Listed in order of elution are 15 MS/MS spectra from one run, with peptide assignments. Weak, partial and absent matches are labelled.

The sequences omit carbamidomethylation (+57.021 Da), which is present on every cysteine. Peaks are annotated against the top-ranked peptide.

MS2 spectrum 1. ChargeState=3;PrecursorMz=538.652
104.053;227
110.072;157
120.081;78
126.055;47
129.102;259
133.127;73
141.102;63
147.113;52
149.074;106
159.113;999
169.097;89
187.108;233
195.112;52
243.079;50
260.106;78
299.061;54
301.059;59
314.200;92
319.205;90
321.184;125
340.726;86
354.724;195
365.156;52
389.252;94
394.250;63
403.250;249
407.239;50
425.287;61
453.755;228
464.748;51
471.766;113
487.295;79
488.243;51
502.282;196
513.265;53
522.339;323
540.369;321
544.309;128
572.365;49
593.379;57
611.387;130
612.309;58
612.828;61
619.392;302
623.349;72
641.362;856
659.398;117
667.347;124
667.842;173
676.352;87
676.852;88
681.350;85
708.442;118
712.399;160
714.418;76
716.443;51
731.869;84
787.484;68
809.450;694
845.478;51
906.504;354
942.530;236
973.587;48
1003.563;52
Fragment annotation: y1 (147.113) | y5 (544.309) | y6 (641.362) | y6++ (321.184) | y7 (712.399) | y8 (809.450) | y9 (906.504) | y9++ (453.755) | y10 (1003.563) | y10++ (502.282) | y14++ (714.418) | b2 (187.108) | b6 (611.387) | b7 (708.442) | b7++ (354.724) | b8++ (403.250) | b10 (973.587) | b10++ (487.295) | y1-H2O (129.102) | y6-H2O (623.349) | b2-H2O (169.097) | b4-H2O (425.287) | b5-H2O (522.339) | b6-H2O (593.379) | b8-H2O (787.484) | a2 (159.113) | int(PP) (195.112)
ID: SVKKPAPPPAPPQATK (0.99)

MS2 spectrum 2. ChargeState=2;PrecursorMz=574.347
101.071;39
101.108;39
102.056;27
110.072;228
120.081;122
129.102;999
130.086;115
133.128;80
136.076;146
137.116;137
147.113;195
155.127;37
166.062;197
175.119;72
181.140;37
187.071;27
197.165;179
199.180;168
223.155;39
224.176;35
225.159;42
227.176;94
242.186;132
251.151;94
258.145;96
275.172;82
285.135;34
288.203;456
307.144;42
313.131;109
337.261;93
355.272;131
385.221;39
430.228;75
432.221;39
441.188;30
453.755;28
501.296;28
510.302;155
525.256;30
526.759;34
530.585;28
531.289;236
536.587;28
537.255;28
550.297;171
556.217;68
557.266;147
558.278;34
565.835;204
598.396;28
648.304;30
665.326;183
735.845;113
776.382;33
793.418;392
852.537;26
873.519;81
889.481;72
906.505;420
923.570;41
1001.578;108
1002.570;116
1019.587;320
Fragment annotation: y1 (147.113) | y2 (275.172) | y4 (550.297) | y5 (665.326) | y6 (793.418) | y7 (906.505) | y7++ (453.755) | y8 (1019.587) | y8++ (510.302) | b2 (242.186) | b3 (355.272) | b5 (598.396) | b7 (873.519) | b8 (1001.578) | b8++ (501.296) | y1-H2O (129.102) | y1-NH3 (130.086) | y2-NH3 (258.145) | y3-H2O (385.221) | y5-NH3 (648.304) | y6-NH3 (776.382) | y7-NH3 (889.481) | y8-NH3 (1002.570) | b2-H2O (224.176) | b2-NH3 (225.159) | b3-H2O (337.261) | a1 (101.108) | precursor-NH3++ (565.835) | int(LI-CO) (199.180) | int(LI) (227.176) | immonium Q (101.071) | immonium F (120.081)
ID: KLIKDFQQK (0.99)

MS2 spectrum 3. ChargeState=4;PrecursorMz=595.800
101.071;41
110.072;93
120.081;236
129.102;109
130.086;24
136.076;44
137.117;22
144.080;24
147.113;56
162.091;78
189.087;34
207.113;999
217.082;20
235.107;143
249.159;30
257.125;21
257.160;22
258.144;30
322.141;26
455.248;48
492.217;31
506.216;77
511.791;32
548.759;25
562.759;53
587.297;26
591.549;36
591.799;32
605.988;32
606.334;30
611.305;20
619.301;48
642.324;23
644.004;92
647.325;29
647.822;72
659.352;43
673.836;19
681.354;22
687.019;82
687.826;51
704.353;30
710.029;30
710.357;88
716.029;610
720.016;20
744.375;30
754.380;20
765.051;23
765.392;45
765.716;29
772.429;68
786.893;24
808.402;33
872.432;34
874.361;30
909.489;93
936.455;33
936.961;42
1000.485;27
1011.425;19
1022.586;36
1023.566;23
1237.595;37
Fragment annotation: y1 (147.113) | y5 (659.352) | y6 (772.429) | y7 (909.489) | y7++ (455.248) | y8++ (511.791) | y15+++ (605.988) | y16+++ (644.004) | y17+++ (687.019) | y18+++ (716.029) | y19+++ (765.051) | b2 (235.107) | b3 (322.141) | y1-H2O (129.102) | y1-NH3 (130.086) | y2-H2O (257.160) | y2-NH3 (258.144) | y5-NH3 (642.324) | a2 (207.113) | int(SE-CO) (189.087) | int(SE) (217.082) | int(QQ) (257.125) | immonium Q (101.071) | immonium H (110.072) | immonium F (120.081) | y19+++ isotope (765.392)
ID: SFSENGDRSQHLLHLQQQQK (0.99)

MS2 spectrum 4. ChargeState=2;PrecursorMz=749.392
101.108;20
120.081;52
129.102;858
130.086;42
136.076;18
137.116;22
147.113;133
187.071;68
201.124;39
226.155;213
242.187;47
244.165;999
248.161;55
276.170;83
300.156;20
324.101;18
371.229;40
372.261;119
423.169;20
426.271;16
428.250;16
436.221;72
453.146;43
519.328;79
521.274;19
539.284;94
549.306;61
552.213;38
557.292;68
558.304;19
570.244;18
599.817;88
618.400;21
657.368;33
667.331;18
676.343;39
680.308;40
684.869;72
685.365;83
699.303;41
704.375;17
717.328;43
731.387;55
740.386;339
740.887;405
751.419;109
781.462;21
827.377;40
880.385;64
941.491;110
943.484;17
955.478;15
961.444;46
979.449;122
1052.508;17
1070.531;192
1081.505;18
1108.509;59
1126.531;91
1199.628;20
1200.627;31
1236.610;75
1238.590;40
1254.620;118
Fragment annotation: y1 (147.113) | y2 (244.165) | y3 (372.261) | y4 (519.328) | y5 (618.400) | y6 (781.462) | y7 (941.491) | y8 (1070.531) | y9++ (599.817) | y11++ (684.869) | b2 (187.071) | b3 (300.156) | b4 (428.250) | b5 (557.292) | b6 (717.328) | b7 (880.385) | b8 (979.449) | b9 (1126.531) | b10 (1254.620) | b11++ (676.343) | y1-H2O (129.102) | y1-NH3 (130.086) | y2-H2O (226.155) | b5-H2O (539.284) | b6-H2O (699.303) | b8-H2O (961.444) | b9-H2O (1108.509) | b10-H2O (1236.610) | b11-H2O++ (667.331) | precursor-H2O++ (740.386) | precursor-NH3++ (740.887) | int(LK) (242.187) | int(FK) (276.170) | int(CY) (324.101) | int(LKE) (371.229) | int(CYV) (423.169) | int(ECY) (453.146) | int(ECYV) (552.213) | immonium K (101.108) | immonium F (120.081) | immonium Y (136.076) | y11++ isotope (685.365)
ID: EGLKECYVFKPK (0.99)

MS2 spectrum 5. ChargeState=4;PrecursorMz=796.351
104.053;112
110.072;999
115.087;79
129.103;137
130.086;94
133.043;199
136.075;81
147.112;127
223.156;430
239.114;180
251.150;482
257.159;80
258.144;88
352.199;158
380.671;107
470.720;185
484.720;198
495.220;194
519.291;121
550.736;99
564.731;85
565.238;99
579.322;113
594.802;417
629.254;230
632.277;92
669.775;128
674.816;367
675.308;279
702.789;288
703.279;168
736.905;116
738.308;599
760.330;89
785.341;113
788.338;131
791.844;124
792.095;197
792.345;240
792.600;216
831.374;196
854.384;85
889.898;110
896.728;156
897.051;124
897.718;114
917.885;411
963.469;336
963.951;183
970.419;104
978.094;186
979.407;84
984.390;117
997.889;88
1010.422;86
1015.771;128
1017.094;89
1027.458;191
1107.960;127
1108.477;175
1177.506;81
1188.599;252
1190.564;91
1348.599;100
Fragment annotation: y1 (147.112) | y4 (519.291) | y7 (963.469) | y9 (1188.599) | y9++ (594.802) | y10 (1348.599) | y10++ (674.816) | y13++ (854.384) | y14++ (889.898) | y17++ (1107.960) | y21+++ (896.728) | y23+++ (978.094) | y24+++ (1015.771) | b2 (251.150) | b4 (495.220) | b5 (632.277) | b6 (760.330) | b6++ (380.671) | b7 (831.374) | b8++ (484.720) | b9++ (564.731) | b10++ (629.254) | b11++ (702.789) | b12++ (738.308) | b15++ (917.885) | b16++ (997.889) | y1-H2O (129.103) | y1-NH3 (130.086) | y2-H2O (257.159) | y2-NH3 (258.144) | a2 (223.156) | a3 (352.199) | precursor-H2O++++ (791.844) | precursor-NH3++++ (792.095) | immonium M (104.053) | immonium H (110.072) | immonium C(cam) (133.043) | b9++ isotope (565.238) | precursor-NH3++++ isotope (792.345) | precursor-NH3++++ 2nd isotope (792.600)
ID: HLEDHQAHCEFALMDCPQCQRPFQK (0.99)

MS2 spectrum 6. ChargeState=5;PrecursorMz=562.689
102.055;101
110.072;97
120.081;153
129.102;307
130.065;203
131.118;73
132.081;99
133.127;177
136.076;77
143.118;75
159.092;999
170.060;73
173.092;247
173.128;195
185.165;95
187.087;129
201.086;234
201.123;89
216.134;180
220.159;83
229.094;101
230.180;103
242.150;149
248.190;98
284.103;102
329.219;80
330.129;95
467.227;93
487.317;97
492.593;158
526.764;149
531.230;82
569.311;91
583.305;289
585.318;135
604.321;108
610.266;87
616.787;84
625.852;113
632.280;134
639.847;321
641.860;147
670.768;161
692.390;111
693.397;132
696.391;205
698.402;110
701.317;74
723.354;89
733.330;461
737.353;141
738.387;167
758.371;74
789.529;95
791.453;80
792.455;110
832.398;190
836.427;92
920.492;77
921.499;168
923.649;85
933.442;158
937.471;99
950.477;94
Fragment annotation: y4 (531.230) | y5 (632.280) | y6 (733.330) | y7 (832.398) | y8 (933.442) | y8++ (467.227) | y11++ (616.787) | b2 (216.134) | b3 (329.219) | b10++ (526.764) | b11++ (583.305) | b12++ (639.847) | b13++ (696.391) | y1-H2O (129.102) | y12-NH3++ (701.317) | int(PM[Oxidation]HDL) (610.266) | int(PM[Oxidation]HDLL) (723.354) | immonium H (110.072) | immonium W (159.092)
ID: SKIVGAPM[Oxidation]HDLLLWNNATVTTCHSK (0.99)

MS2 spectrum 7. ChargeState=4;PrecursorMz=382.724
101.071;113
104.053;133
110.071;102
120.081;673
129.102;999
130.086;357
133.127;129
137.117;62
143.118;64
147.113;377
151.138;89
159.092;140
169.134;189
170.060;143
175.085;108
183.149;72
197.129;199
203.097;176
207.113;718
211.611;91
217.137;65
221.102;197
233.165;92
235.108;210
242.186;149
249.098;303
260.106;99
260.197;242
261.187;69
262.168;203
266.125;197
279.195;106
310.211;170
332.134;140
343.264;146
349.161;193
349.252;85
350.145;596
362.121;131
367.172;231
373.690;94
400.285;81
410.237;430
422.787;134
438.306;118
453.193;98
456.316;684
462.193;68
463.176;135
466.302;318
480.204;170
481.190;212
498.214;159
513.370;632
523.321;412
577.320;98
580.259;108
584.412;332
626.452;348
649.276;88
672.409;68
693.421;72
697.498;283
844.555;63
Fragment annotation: y1 (147.113) | y2 (260.197) | y4 (456.316) | y5 (584.412) | y6 (697.498) | y6++ (349.252) | y7++ (422.787) | y8++ (466.302) | b2 (266.125) | b3 (367.172) | b4 (498.214) | y1-H2O (129.102) | y1-NH3 (130.086) | y2-H2O (242.186) | y4-H2O (438.306) | b2-NH3 (249.098) | b3-H2O (349.161) | b3-NH3 (350.145) | b3-H2O++ (175.085) | b4-H2O (480.204) | b4-NH3 (481.190) | b5-NH3 (580.259) | a1 (101.071) | int(PV-CO) (169.134) | int(PV) (197.129) | int(SF-CO) (207.113) | int(SF) (235.108) | int(PVL) (310.211) | immonium M (104.053) | immonium H (110.071) | immonium F (120.081)
ID: QHTMVSFLKPVLK (0.99)

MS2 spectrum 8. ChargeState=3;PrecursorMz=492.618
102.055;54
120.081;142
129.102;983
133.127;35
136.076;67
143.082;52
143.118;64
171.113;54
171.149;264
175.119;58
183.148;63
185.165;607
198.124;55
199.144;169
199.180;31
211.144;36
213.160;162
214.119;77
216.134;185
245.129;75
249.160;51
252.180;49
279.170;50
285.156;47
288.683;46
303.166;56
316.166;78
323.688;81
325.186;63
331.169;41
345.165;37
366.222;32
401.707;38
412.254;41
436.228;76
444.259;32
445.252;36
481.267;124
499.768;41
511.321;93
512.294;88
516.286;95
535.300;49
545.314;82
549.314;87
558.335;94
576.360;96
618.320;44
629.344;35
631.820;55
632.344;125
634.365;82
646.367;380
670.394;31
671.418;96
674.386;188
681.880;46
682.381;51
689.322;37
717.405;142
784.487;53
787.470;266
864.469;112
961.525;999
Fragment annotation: y1 (175.119) | y3 (436.228) | y4 (549.314) | y5 (646.367) | y5++ (323.688) | y6 (717.405) | y7 (864.469) | y8 (961.525) | y8++ (481.267) | y9++ (545.314) | y11++ (632.344) | y12++ (681.880) | b2 (213.160) | y5-NH3 (629.344) | b5-H2O++ (249.160) | b10-NH3++ (512.294) | a2 (185.165) | int(PL-CO) (183.148) | int(SK-H2O) (198.124) | int(PL) (211.144) | int(SK) (216.134) | int(PF) (245.129) | int(SSK-H2O) (285.156) | int(SSK) (303.166) | int(PFA) (316.166) | int(PLN) (325.186) | int(KPFA) (444.259) | immonium F (120.081) | y12++ isotope (682.381)
ID: IVSSKPFAPLNFR (0.99)

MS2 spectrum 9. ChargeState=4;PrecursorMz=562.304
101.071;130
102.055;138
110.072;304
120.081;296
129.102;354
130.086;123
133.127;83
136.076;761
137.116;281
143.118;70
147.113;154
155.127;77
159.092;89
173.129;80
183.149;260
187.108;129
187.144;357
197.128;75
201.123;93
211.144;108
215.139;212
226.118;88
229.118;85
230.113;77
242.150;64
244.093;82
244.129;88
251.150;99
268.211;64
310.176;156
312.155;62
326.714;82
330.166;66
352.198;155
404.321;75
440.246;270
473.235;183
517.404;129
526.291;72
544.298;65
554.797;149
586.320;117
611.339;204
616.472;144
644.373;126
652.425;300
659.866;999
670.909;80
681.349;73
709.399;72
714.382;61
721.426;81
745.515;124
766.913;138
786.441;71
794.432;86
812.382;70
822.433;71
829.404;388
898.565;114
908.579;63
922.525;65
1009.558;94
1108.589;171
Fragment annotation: y1 (147.113) | y2 (310.176) | y5 (681.349) | y6 (794.432) | y7 (922.525) | y8++ (526.291) | y9 (1108.589) | y9++ (554.797) | y10++ (611.339) | y11++ (659.866) | y11+++ (440.246) | y12++ (709.399) | y13++ (766.913) | b2 (244.129) | b4 (473.235) | b5 (586.320) | b6 (714.382) | b7 (829.404) | y1-H2O (129.102) | y1-NH3 (130.086) | y14-NH3++ (822.433) | b2-H2O (226.118) | b7-NH3 (812.382) | int(PL-CO) (183.149) | int(VP) (197.128) | int(PL) (211.144) | int(TQ) (230.113) | int(QL) (242.150) | int(QD) (244.093) | int(DVP) (312.155) | immonium Q (101.071) | immonium E (102.055) | immonium Y (136.076)
ID: DKTQLQDVPLGEKIEEIYK (0.99)

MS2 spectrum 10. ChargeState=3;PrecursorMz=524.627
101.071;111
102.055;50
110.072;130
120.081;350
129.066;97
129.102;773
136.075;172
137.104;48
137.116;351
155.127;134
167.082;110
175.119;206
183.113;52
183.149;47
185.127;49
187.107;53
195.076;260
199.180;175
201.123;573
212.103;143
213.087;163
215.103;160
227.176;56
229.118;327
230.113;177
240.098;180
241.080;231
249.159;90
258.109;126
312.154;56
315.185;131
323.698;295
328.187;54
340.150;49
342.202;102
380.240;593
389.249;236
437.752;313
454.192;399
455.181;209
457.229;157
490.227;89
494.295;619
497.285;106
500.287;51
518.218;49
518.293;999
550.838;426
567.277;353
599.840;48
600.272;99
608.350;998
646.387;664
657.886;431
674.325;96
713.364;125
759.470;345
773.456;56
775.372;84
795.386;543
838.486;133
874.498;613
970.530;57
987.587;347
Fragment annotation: y1 (175.119) | y3 (389.249) | y4 (518.293) | y5 (646.387) | y5++ (323.698) | y6 (759.470) | y6++ (380.240) | y7 (874.498) | y7++ (437.752) | y8 (987.587) | y8++ (494.295) | y9++ (550.838) | y10++ (608.350) | y11++ (657.886) | b2 (258.109) | y4-H2O (500.287) | y5-NH3++ (315.185) | y10-NH3++ (599.840) | b2-H2O (240.098) | b2-NH3 (241.080) | b3-NH3 (340.150) | b4-H2O (454.192) | b4-NH3 (455.181) | b5-H2O (567.277) | b7-H2O (795.386) | a1 (101.071) | a2 (230.113) | int(VD-CO) (187.107) | int(IL-CO) (199.180) | int(EV-CO) (201.123) | int(VD) (215.103) | int(IL) (227.176) | int(EV) (229.118) | int(VDI) (328.187) | int(DIL) (342.202) | int(EVDI) (457.229) | immonium E (102.055)
ID: QEVDILDLKETLR (0.99)

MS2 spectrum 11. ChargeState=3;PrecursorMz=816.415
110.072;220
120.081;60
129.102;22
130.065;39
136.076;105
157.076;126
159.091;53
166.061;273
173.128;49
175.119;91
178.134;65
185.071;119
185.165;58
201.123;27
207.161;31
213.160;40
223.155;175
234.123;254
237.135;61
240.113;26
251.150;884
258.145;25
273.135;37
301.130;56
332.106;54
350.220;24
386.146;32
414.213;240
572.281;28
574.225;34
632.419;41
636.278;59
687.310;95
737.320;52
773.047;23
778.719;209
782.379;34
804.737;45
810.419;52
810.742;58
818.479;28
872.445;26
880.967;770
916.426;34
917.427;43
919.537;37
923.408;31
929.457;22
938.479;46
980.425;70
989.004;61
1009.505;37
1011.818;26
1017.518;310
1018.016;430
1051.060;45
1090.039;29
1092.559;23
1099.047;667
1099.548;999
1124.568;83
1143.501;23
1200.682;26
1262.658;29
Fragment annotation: y1 (175.119) | y15++ (880.967) | y16++ (938.479) | y17++ (989.004) | y18++ (1017.518) | y19++ (1099.047) | y20+++ (778.719) | b2 (251.150) | b3 (414.213) | b5 (572.281) | b6 (687.310) | y10-NH3 (1200.682) | y15-NH3++ (872.445) | y19-H2O++ (1090.039) | a2 (223.155) | precursor-H2O+++ (810.419) | precursor-NH3+++ (810.742) | int(LV-CO) (185.165) | int(LV) (213.160) | int(HY-CO) (273.135) | int(HY) (301.130) | immonium H (110.072) | immonium F (120.081) | immonium Y (136.076) | y18++ isotope (1018.016) | y19++ isotope (1099.548)
ID: LHYGTDPCTGQPFRFPLVSVR (0.90)

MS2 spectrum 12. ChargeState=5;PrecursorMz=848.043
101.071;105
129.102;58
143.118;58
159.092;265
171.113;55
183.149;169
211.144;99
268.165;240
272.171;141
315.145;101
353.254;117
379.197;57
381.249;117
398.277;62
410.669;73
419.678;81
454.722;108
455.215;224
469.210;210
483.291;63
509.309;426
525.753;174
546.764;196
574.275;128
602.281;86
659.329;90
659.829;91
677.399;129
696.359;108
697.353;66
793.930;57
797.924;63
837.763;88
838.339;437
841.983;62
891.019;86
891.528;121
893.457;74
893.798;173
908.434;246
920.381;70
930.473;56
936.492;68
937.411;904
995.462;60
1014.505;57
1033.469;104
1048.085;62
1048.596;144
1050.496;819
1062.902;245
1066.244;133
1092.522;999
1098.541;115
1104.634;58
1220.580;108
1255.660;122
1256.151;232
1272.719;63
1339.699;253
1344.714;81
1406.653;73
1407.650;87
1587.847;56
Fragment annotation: y2 (272.171) | y5 (696.359) | y7 (908.434) | y7++ (454.722) | y8 (995.462) | y9 (1092.522) | y9++ (546.764) | y10 (1220.580) | y11 (1406.653) | y17++ (1014.505) | y22++ (1255.660) | y24++ (1339.699) | y24+++ (893.457) | y29+++ (1062.902) | b9 (838.339) | b9++ (419.678) | b10 (937.411) | b10++ (469.210) | b11 (1050.496) | b11++ (525.753) | b12++ (574.275) | b14++ (659.329) | y10-NH3++ (602.281) | b9-H2O++ (410.669) | b10-NH3 (920.381) | b11-NH3 (1033.469) | int(LG-CO) (143.118) | int(LG) (171.113) | int(LP-CO) (183.149) | int(LP) (211.144) | int(PLG) (268.165) | int(WQ) (315.145) | int(LPLG) (381.249) | int(PGLSK) (483.291) | int(PLGLQ) (509.309) | immonium Q (101.071) | immonium W (159.092) | b14++ isotope (659.829) | y24+++ isotope (893.798) | y22++ isotope (1256.151) | y11 isotope (1407.650)
ID: NGPHSNSSGVLPLGLQPAPGLSKPLPSQVWQPSPDTWHPR (0.90)

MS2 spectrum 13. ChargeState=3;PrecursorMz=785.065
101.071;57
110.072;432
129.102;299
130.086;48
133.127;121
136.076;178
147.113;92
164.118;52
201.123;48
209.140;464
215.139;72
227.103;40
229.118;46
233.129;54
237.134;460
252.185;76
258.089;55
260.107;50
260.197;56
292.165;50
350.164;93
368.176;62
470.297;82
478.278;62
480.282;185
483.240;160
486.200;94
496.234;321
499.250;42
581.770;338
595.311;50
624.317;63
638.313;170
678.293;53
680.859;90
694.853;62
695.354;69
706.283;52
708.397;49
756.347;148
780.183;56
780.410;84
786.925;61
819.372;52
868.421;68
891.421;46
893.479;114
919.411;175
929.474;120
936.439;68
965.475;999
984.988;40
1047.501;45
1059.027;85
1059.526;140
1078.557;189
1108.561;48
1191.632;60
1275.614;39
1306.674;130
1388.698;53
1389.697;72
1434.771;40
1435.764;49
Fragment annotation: y1 (147.113) | y2 (260.197) | y4 (480.282) | y5 (595.311) | y6 (708.397) | y7 (868.421) | y8 (965.475) | y8++ (483.240) | y9 (1078.557) | y10 (1191.632) | y11 (1306.674) | y12 (1434.771) | y15++ (929.474) | y17++ (1059.027) | y18++ (1108.561) | b2 (237.134) | b3 (368.176) | b4 (496.234) | b6 (756.347) | b7 (919.411) | b8 (1047.501) | b9++ (581.770) | b10 (1275.614) | b10++ (638.313) | b11 (1388.698) | b11++ (694.853) | y1-H2O (129.102) | y1-NH3 (130.086) | y16-NH3++ (984.988) | b3-H2O (350.164) | a2 (209.140) | a7 (891.421) | int(DI-CO) (201.123) | int(DI) (229.118) | int(PC) (258.089) | int(MQ) (260.107) | int(YK) (292.165) | int(KDIL) (470.297) | int(PCLD) (486.200) | int(PCLDGY) (706.283) | immonium Q (101.071) | immonium H (110.072) | immonium Y (136.076) | b11++ isotope (695.354) | y17++ isotope (1059.526) | b11 isotope (1389.697) | y12 isotope (1435.764)
ID: HVMQPYYKDILPCLDGYLK (0.99)

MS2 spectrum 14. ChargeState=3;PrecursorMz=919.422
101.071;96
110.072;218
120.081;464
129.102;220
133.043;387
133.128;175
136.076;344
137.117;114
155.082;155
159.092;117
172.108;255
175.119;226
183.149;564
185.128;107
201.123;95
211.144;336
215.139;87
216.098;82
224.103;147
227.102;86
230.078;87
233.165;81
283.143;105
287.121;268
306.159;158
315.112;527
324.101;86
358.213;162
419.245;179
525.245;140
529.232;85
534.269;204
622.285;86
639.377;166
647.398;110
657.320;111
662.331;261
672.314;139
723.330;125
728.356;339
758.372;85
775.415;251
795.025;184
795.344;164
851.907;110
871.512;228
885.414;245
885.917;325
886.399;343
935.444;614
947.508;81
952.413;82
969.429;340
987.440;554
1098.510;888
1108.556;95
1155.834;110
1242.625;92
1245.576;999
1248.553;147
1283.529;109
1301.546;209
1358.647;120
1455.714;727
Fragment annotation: y1 (175.119) | y2 (306.159) | y3 (419.245) | y4 (534.269) | y5 (662.331) | y6 (775.415) | y7 (935.444) | y8 (1098.510) | y9 (1245.576) | y11 (1455.714) | y11++ (728.356) | y14++ (885.414) | b2 (230.078) | b5 (622.285) | b6 (723.330) | b7 (886.399) | b8 (987.440) | b11 (1301.546) | b8-H2O (969.429) | b11-H2O (1283.529) | int(PG) (155.082) | int(PI-CO) (183.149) | int(PI) (211.144) | int(NT) (216.098) | int(PGC) (315.112) | int(YC) (324.101) | int(PIF) (358.213) | int(YTYT) (529.232) | int(PGCPIF) (672.314) | immonium Q (101.071) | immonium F (120.081) | immonium C(cam) (133.043) | immonium Y (136.076) | y14++ isotope (885.917)
ID: DNTKYTYTPGCPIFYCLQDIMR (0.99)

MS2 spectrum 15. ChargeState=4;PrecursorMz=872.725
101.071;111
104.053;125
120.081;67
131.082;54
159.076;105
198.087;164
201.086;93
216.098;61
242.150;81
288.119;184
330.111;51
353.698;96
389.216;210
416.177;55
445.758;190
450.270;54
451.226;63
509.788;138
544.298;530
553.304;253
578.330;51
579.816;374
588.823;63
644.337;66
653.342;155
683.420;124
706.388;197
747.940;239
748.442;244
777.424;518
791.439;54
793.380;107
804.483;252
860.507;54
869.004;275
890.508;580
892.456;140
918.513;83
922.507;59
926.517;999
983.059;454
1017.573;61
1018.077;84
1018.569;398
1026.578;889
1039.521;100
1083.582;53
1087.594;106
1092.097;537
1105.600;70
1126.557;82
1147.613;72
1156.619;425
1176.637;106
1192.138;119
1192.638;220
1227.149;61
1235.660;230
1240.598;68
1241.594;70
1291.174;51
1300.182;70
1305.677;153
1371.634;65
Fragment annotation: y13++ (683.420) | y14++ (747.940) | y15++ (804.483) | y16++ (869.004) | y17++ (926.517) | y18++ (983.059) | y19++ (1026.578) | y20++ (1092.097) | y21++ (1156.619) | y22++ (1192.138) | y23++ (1235.660) | b5 (450.270) | b6 (578.330) | b7 (706.388) | b8 (777.424) | b9 (890.508) | b10 (1018.569) | b11 (1105.600) | b12 (1176.637) | b13 (1305.677) | y19-H2O++ (1017.573) | y20-NH3++ (1083.582) | y21-H2O++ (1147.613) | y23-NH3++ (1227.149) | y24-NH3++ (1291.174) | b11-H2O (1087.594) | int(SA-CO) (131.082) | int(SA) (159.076) | int(QS-H2O) (198.087) | int(AE) (201.086) | int(QS) (216.098) | int(LQ) (242.150) | int(SAE) (288.119) | int(QSAE) (416.177) | immonium Q (101.071) | immonium M (104.053) | y14++ isotope (748.442) | y19-H2O++ isotope (1018.077) | y22++ isotope (1192.638)
ID: PVGPVQQALQSAEMSLDEIEQVILVGGATRVPR (0.70) / VPGPVQQALQSAEMSLDEIEQVILVGGATRVPR (0.05)
These differ by one swap of neighbours.

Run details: Source organism: Homo sapiens. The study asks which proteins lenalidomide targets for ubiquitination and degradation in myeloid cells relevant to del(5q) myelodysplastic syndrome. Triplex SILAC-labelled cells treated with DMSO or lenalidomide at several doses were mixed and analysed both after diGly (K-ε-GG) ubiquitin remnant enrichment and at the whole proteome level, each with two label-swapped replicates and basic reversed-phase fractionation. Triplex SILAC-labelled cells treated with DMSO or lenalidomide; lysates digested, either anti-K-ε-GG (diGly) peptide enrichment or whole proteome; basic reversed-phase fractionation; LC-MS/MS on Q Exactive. Sample details: extract: whole proteome; method: triplex SILAC (light/medium/heavy), basic reversed-phase fractionation, Q Exactive; silac mix: light DMSO, medium lenalidomide 1 uM, heavy lenalidomide 10 uM; fraction: 02. The enzyme used for digestion was trypsin. For these spectra the fragmentation method was HCD.